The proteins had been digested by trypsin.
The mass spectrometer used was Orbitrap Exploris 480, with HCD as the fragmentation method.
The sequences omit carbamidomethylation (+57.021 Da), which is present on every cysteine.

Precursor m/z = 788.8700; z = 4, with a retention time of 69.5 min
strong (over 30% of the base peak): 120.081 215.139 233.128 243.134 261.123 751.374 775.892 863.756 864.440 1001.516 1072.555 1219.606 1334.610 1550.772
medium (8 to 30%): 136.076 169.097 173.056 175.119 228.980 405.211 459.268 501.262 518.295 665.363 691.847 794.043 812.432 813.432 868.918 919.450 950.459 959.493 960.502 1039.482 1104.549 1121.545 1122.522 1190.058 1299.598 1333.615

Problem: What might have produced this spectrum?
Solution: DGMPYPLHGEAFTGEPAYFAHIYEAVNR
Est. probability: 99%

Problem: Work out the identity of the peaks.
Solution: 120.081: Imm-F, 136.076: Imm-Y, 169.097: internal PA, 173.056: b2, 175.119: y1, 233.128: internal PY-28, 261.123: internal PY, 459.268: y4, 501.262: y8^2, 691.847: y11^2, 751.374: y6, 775.892: y13^2, 863.756: y23^3, 868.918: y15^2, 919.450: y16^2, 950.459: y25^3, 1001.516: y8, 1072.555: y9, 1190.058: y21^2, 1550.772: y13

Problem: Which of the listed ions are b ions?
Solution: b2.

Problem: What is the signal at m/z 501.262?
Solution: The peak at m/z 501.262 belongs to y8^2, i.e. the last 8 residues (HIYEAVNR), charge 2+.

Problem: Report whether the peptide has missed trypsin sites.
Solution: The peptide contains none.